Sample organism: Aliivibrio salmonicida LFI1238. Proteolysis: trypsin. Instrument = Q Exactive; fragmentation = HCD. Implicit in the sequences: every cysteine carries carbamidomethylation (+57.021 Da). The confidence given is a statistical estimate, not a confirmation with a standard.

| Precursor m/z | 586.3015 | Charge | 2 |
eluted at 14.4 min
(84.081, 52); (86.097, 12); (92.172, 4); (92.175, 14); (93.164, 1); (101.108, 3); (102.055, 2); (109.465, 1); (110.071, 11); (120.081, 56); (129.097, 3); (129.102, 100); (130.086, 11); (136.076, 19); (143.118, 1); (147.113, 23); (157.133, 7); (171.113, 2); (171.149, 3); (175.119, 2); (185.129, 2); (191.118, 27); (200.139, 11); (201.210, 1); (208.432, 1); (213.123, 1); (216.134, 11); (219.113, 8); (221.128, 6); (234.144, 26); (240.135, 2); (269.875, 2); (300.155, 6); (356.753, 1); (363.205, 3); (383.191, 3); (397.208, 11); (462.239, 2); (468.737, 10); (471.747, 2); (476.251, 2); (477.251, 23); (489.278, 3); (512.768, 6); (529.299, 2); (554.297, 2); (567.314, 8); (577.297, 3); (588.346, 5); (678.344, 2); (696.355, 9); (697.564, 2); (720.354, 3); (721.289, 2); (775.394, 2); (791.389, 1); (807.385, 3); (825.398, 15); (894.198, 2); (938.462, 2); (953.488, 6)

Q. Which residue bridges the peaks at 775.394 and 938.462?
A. The interval measures 163.068 and matches tyrosine (Y), residue mass 163.063.

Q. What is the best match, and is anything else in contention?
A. FAKEEGLYSK
Probability correct: 99%

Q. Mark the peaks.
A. [(147.113, "y1+"), (234.144, "y2+"), (397.208, "y3+"), (567.314, "y5+"), (696.355, "y6+"), (825.398, "y7+"), (953.488, "y8+"), (477.251, "y8++"), (512.768, "y9++"), (219.113, "b2+"), (476.251, "b4+"), (775.394, "b7+"), (938.462, "b8+"), (129.102, "y1-H2O+"), (130.086, "y1-NH3+"), (216.134, "y2-H2O+"), (678.344, "y6-H2O+"), (807.385, "y7-H2O+"), (468.737, "y8-NH3++"), (191.118, "a2+"), (577.297, "precursor-H2O++"), (143.118, "internal-GL-CO"), (171.113, "internal-GL"), (200.139, "internal-AK"), (300.155, "internal-EGL"), (84.081, "imm. K-NH3"), (86.097, "imm. L/I"), (101.108, "imm. K"), (102.055, "imm. E"), (120.081, "imm. F"), (136.076, "imm. Y")]